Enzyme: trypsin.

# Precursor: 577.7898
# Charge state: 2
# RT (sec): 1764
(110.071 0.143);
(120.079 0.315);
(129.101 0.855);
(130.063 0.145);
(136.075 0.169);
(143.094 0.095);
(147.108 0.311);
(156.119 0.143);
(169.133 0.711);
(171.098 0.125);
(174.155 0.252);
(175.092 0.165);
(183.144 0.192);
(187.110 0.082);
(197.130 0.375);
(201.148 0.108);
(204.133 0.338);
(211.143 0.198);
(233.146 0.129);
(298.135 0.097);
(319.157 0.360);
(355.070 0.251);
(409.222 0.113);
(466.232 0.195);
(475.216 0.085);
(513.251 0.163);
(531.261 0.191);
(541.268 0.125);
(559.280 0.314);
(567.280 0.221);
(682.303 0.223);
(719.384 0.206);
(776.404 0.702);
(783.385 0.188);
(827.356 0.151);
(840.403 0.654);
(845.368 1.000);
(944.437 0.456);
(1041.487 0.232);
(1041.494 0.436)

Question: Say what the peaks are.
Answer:
y2+ +GK 204.13
y3+ +N[Deamidated] 319.16
y4+ +F 466.23
y5+ +T 567.28
y6+ +D 682.30
y7+ +Y 845.37
y8+ +V 944.44
y9+ +P 1041.49
b2+ +IP 211.14
y1-H2O+ 129.10
y2-NH3+ 187.11
y7-H2O+ 827.36
int PVYD 475.22
imm F 120.08
imm Y 136.08

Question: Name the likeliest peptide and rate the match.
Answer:
  IPVYDTFN[Deamidated]GK	almost certain, 98%